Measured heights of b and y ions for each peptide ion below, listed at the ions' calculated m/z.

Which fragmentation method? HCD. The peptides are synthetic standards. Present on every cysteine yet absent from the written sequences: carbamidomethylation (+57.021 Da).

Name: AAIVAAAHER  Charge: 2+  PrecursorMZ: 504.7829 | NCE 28
143.081 73 b2
175.119 57 y1
256.166 538 b3
292.151 22 y5²⁺
304.162 36 y2
327.670 95 y6²⁺
355.234 169 b4
377.204 295 y7²⁺
426.271 77 b5
433.746 353 y8²⁺
441.220 91 y3
469.264 112 y9²⁺
497.308 35 b6
512.258 219 y4
568.345 14 b7
583.295 455 y5
654.332 999 y6
705.404 16 b8
753.400 681 y7
834.447 15 b9
866.484 95 y8

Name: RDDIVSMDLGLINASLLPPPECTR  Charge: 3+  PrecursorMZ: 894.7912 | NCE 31
175.119 27 y1
300.161 20 b5²⁺
380.176 101 y6²⁺
428.703 254 y7²⁺
485.245 23 y8²⁺
551.763 57 b10²⁺
599.315 77 b5
608.306 84 b11²⁺
662.293 56 y5
664.848 82 b12²⁺
721.869 35 b13²⁺
757.388 176 b14²⁺
759.345 92 y6
817.387 34 b7
856.398 999 y7
932.414 60 b8
969.482 127 y8
1045.498 55 b9
1082.566 30 y9
1102.520 118 b10
1215.604 145 b11
1328.688 65 b12
1354.678 25 y12
1826.968 49 b17

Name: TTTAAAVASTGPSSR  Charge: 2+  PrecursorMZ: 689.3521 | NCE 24
175.119 16 y1
203.103 71 b2
262.151 16 y2
304.150 36 b3
349.183 10 y3
375.187 83 b4
446.225 223 b5
446.236 223 y4
502.262 17 y11²⁺
503.257 345 y5
517.262 179 b6
537.781 10 y12²⁺
588.304 59 y13²⁺
604.305 207 y6
616.330 178 b7
687.367 119 b8
691.337 601 y7
762.374 999 y8
774.399 33 b9
861.442 582 y9
875.447 13 b10
932.468 554 b11
932.480 554 y10
1003.517 304 y11
1074.554 123 y12
1175.601 87 y13

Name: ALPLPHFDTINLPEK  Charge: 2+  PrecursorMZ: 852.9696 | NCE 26
147.113 19 y1
185.128 24 b2
282.181 139 b3
373.208 146 y3
395.265 41 b4
486.292 16 y4
600.335 18 y5
607.314 27 y10²⁺
629.377 11 b6
655.841 681 y11²⁺
712.383 23 y12²⁺
713.419 11 y6
760.909 999 y13²⁺
776.445 10 b7
814.467 31 y7
817.451 38 y14²⁺
891.472 11 b8
929.494 30 y8
1076.562 63 y9
1105.604 11 b10
1213.621 36 y10
1219.647 16 b11
1310.674 361 y11
1332.731 80 b12
1423.758 24 y12
1520.811 43 y13

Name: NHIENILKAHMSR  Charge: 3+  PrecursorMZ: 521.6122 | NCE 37
175.119 819 y1
252.109 538 b2
262.151 97 y2
265.629 212 y4²⁺
301.147 143 y5²⁺
365.193 303 b3
365.195 303 y6²⁺
393.191 235 y3
494.236 136 b4
530.250 491 y4
601.287 999 y5
608.279 372 b5
721.363 307 b6
729.382 819 y6
842.466 324 y7

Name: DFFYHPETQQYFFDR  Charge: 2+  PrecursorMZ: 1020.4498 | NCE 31
175.119 163 y1
263.103 214 b2
410.171 193 b3
573.234 30 b4
584.283 43 y4
665.807 44 y10²⁺
710.293 112 b5
734.336 76 y11²⁺
747.346 46 y5
875.405 33 y6
889.402 30 y13²⁺
962.936 35 y14²⁺
1003.463 35 y7
1104.511 91 y8
1233.553 65 y9
1330.606 999 y10
1467.665 106 y11
1630.729 28 y12

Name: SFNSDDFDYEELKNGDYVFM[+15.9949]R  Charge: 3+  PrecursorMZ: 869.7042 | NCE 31
175.119 197 y1
235.108 999 b2
322.154 71 y2
349.151 199 b3
436.183 95 b4
469.223 257 y3
551.210 114 b5
568.291 196 y4
573.274 144 y9²⁺
629.816 138 y10²⁺
694.337 78 y11²⁺
731.354 412 y5
758.859 141 y12²⁺
840.390 439 y13²⁺
846.381 57 y6
897.904 309 y14²⁺
903.403 338 y7
971.438 352 y15²⁺
1017.446 649 y8
1028.952 284 y16²⁺
1086.465 342 y17²⁺
1129.981 576 y18²⁺
1145.541 309 y9
1187.002 537 y19²⁺
1258.625 163 y10
1387.667 94 y11
1516.710 54 y12

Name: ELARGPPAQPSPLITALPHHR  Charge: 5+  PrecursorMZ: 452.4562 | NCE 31
175.119 191 y1
225.122 76 y3²⁺
243.134 35 b2
273.648 184 y4²⁺
312.178 114 y2
312.677 37 b6²⁺
314.171 15 b3
330.190 81 y5²⁺
353.214 20 y9³⁺
361.203 35 b7²⁺
365.709 45 y6²⁺
385.565 105 y10³⁺
396.722 69 b8²⁺
416.233 253 y7²⁺
446.926 18 y12³⁺
449.237 97 y3
460.751 133 b9²⁺
472.775 165 y8²⁺
509.277 999 b10²⁺
513.291 37 y14³⁺
527.294 59 b5
529.317 40 y9²⁺
546.290 967 y4
577.843 220 y10²⁺
624.346 23 b6
659.374 170 y5
730.411 262 y6
792.436 194 b8
831.458 434 y7
920.495 140 b9
944.542 215 y8
1057.626 43 y9

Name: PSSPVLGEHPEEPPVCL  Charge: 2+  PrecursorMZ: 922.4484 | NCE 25
272.124 55 b3
292.133 568 y2
488.254 90 y4
581.329 64 b6
585.307 999 y5
678.825 74 b13²⁺
727.352 93 b14²⁺
776.886 493 b15²⁺
856.901 451 b16²⁺
904.452 548 b9
940.444 271 y8
1259.590 628 b12
1263.567 169 y11
1356.643 72 b13
1552.764 93 b15

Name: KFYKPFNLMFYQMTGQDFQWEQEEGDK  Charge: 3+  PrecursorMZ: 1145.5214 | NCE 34
147.113 226 y1
262.140 67 y2
276.171 140 b2
319.161 580 y3
439.234 262 b3
448.204 491 y4
567.329 543 b4
577.246 515 y5
585.312 124 b9²⁺
658.847 81 b10²⁺
705.305 583 y6
804.408 121 b12²⁺
811.450 74 b6
834.348 786 y7
925.493 116 b7
1020.427 999 y8
1038.577 155 b8
1148.485 270 y9
1169.618 282 b9
1295.554 362 y10
1316.686 217 b10
1410.581 355 y11
1479.749 220 b11
1595.661 252 y13
1607.808 90 b12
1696.708 156 y14

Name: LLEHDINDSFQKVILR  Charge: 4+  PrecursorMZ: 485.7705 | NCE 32
175.119 385 y1
227.175 338 b2
288.203 176 y2
304.656 104 b5²⁺
314.729 62 y5²⁺
401.287 350 y3
452.292 108 y7²⁺
495.808 521 y8²⁺
500.355 679 y4
528.955 999 y13³⁺
553.322 206 y9²⁺
571.969 283 y14³⁺
608.304 339 b5
609.664 771 y15³⁺
610.343 926 y10²⁺
628.450 374 y5
666.885 211 y11²⁺
721.388 104 b6
724.399 504 y12²⁺
756.509 268 y6
792.928 199 y13²⁺
857.450 74 y14²⁺

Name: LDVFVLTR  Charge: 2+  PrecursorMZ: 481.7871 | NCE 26
175.119 31 y1
229.118 445 b2
244.663 3 y4²⁺
276.167 69 y2
318.197 11 y5²⁺
328.187 242 b3
367.732 107 y6²⁺
389.251 283 y3
475.255 71 b4
488.319 584 y4
574.324 40 b5
635.388 999 y5
687.408 7 b6
734.456 579 y6
849.483 322 y7

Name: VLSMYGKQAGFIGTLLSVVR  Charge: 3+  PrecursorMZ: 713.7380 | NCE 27
175.119 143 y1
213.160 305 b2
300.192 143 b3
460.288 427 y4
573.372 456 y5
591.802 203 b11²⁺
686.456 241 y6
787.504 244 y7
844.525 999 y8
854.991 152 y16²⁺
907.471 127 b8
920.511 98 y17²⁺
964.027 521 y18²⁺
978.508 116 b9
1035.529 134 b10
1182.598 313 b11

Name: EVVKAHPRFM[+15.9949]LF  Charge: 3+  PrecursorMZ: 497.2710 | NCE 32
166.086 999 y1
229.118 76 b2
279.170 160 y2
482.247 57 y7²⁺
581.813 102 y9²⁺
606.321 136 b10²⁺
631.347 97 y10²⁺
662.863 76 b11²⁺
664.378 52 b6
826.428 187 y6